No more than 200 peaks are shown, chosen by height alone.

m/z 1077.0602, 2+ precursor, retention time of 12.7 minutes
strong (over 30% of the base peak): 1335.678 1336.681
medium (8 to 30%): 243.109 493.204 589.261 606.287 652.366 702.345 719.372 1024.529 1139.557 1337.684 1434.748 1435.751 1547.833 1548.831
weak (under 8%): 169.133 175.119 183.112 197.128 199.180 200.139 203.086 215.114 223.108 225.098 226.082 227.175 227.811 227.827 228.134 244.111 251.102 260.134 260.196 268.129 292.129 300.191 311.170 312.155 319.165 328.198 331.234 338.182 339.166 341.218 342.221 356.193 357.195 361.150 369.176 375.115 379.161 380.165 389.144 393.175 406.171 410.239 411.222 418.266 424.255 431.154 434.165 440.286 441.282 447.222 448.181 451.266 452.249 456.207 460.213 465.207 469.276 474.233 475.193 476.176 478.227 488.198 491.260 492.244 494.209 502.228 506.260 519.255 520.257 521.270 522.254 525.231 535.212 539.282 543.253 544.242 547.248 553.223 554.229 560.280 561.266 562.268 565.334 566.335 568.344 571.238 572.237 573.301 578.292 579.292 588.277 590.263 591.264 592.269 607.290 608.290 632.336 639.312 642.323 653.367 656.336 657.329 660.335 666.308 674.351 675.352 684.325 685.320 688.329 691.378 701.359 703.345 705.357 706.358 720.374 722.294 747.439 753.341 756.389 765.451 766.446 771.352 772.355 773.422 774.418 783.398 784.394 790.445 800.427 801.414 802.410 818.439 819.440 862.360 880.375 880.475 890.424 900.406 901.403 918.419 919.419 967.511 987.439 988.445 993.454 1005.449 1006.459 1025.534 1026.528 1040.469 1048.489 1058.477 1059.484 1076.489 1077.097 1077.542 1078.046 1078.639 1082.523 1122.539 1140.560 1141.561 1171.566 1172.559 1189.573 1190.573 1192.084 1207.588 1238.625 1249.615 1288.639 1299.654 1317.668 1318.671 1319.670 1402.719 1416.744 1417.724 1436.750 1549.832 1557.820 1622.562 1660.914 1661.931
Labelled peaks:
169.133  internal VP-CO
197.128  internal VP
199.180  internal IL-CO
200.139  internal NI-CO
215.114  internal QN-CO
223.108  a2
227.175  internal IL
228.134  internal NI
243.109  internal QN
244.111  internal QN M+1
251.102  b2
260.196  y2
292.129  internal YQ
312.155  internal PVD
331.234  y3
341.218  internal NIL
342.221  internal NIL M+1
356.193  internal QNI
357.195  internal QNI M+1
361.150  b3-H2O
369.176  internal PVDG
375.115  internal DGSD
379.161  b3
380.165  b3 M+1
393.175  internal SFSA
406.171  internal YQN
411.222  internal VPVD
418.266  y4
440.286  internal NILV
456.207  internal PVDGS
465.207  a4
469.276  internal QNIL
475.193  b4-H2O
476.176  b4-NH3
493.204  b4
494.209  b4 M+1
519.255  internal YQNI
520.257  internal YQNI M+1
565.334  y5
566.335  y5 M+1
571.238  internal PVDGSD
572.237  internal PVDGSD M+1
578.292  a5
579.292  a5 M+1
588.277  b5-H2O
589.261  b5-NH3
590.263  b5-NH3 M+1
591.264  b5-NH3 M+2
606.287  b5
607.290  b5 M+1
608.290  b5 M+2
652.366  y6
653.367  y6 M+1
691.378  a6
701.359  b6-H2O
702.345  b6-NH3
703.345  b6-NH3 M+1
719.372  b6
720.374  b6 M+1
747.439  y7-H2O
765.451  y7
790.445  a7
800.427  b7-H2O
801.414  b7-NH3
802.410  b7-NH3 M+1
818.439  b7
819.440  b7 M+1
880.475  y8
967.511  y9
1024.529  y10
1025.534  y10 M+1
1122.539  y11-NH3
1139.557  y11
1140.560  y11 M+1
1141.561  y11 M+2
1238.625  y12
1317.668  y13-H2O
1318.671  y13-H2O M+1
1319.670  y13-H2O M+2
1335.678  y13
1336.681  y13 M+1
1337.684  y13 M+2
1416.744  y14-H2O
1417.724  y14-NH3
1434.748  y14
1435.751  y14 M+1
1436.750  y14 M+2
1547.833  y15
1548.831  y15 M+1
1549.832  y15 M+2
1660.914  y16
1661.931  y16 M+1
Candidate: SYQNILVPVDGSDISFSAIK
Match probability: 99%
Other contenders: none in contention
PTMs: none
Chemical formula: C97H153N23O32
Theoretical neutral mass: 2152.1052 Da
Precursor error: +0.3 ppm
Share of listed intensity explained: 74%
Bond coverage: 17 of 19
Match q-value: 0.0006
Neutral mass: 2152.106 Da
Residues the ladder does not order: S1-Y2, I19-K20

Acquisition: The peptides result from digestion with trypsin. Acquired on Orbitrap Exploris 240.